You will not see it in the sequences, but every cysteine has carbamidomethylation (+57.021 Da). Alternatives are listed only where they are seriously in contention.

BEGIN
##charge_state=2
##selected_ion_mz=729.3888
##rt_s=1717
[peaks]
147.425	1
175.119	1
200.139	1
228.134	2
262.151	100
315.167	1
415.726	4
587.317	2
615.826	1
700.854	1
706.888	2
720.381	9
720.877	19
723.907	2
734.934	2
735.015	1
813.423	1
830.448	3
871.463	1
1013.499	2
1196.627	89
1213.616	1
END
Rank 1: NLSIAESRPLDSR
Confidence in the match: 99%
Lower-ranked matches: n/a
Mods: none
Formula: C60H104N20O22
Monoisotopic mass: 1456.7634 Da
Precursor error: -0.2 ppm
Bonds covered: 6 of 12
Precursor neutral mass: 1456.763 Da
Order not shown by the fragments: N1-L2, I4-E6, S7-R8, P9-D11
Ions assigned:
- y2, 262.151
- b11, 1196.627
- parent-17(2+), 720.877
- parent-18(2+), 720.381
- y7(2+), 415.726
- y7, 830.448
- y9-17, 1013.499
- y5, 587.317
- b2, 228.134
- b8, 871.463
- y11(2+), 615.826
- y11-17, 1213.616
- a2, 200.139
- y1, 175.119
- y7-17, 813.423
- b3, 315.167

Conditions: Conditions of this sample: run type: standard. The data were collected using HCD fragmentation. These are synthetic peptides, not a digest.